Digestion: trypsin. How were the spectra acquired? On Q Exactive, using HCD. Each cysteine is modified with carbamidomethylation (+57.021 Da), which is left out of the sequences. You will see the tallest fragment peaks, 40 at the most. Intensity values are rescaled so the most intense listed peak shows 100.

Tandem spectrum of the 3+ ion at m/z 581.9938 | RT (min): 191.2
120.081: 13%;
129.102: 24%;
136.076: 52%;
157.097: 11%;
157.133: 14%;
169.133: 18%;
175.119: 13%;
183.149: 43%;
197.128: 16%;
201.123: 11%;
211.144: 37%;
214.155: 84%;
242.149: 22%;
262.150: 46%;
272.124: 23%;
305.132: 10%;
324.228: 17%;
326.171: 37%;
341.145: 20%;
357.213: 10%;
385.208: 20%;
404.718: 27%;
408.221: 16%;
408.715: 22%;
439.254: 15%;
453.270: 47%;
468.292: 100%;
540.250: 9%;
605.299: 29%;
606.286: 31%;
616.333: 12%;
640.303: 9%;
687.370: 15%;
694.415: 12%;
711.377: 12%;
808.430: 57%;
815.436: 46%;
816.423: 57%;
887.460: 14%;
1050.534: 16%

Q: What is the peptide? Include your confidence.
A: GVDLIPVEIPGADPPVR
Chance of being right: 0.99

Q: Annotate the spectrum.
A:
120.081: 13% unknown;
129.102: 24% a2;
136.076: 52% unknown;
157.097: 11% b2;
157.133: 14% unknown;
169.133: 18% unknown;
175.119: 13% y1;
183.149: 43% unknown;
197.128: 16% unknown;
201.123: 11% unknown;
211.144: 37% unknown;
214.155: 84% unknown;
242.149: 22% unknown;
262.150: 46% unknown;
272.124: 23% b3;
305.132: 10% unknown;
324.228: 17% internal-LIP;
326.171: 37% internal-PVE;
341.145: 20% internal-PGAD;
357.213: 10% a4;
385.208: 20% b4;
404.718: 27% y8++;
408.221: 16% unknown;
408.715: 22% unknown;
439.254: 15% internal-DLIP;
453.270: 47% unknown;
468.292: 100% y4;
540.250: 9% unknown;
605.299: 29% unknown;
606.286: 31% unknown;
616.333: 12% unknown;
640.303: 9% unknown;
687.370: 15% unknown;
694.415: 12% b7;
711.377: 12% y7;
808.430: 57% y8;
815.436: 46% unknown;
816.423: 57% unknown;
887.460: 14% unknown;
1050.534: 16% unknown